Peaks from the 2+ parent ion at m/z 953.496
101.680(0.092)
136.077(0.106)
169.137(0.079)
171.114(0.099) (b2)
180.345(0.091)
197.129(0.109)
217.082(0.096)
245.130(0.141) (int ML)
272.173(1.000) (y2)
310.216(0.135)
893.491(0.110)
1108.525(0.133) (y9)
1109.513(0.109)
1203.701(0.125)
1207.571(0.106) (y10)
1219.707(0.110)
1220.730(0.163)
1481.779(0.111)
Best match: GIATGISVVFSNEMLDPR [tentative]
Observed mass: 1904.977 Da

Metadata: Species of origin: Saccharomyces cerevisiae. Sample details: material: mitochondria; genotype: wild type; method: Orbitrap Exploris 480, DDA positive mode. The protein sample was treated with trypsin for digestion. The fragmentation method was HCD.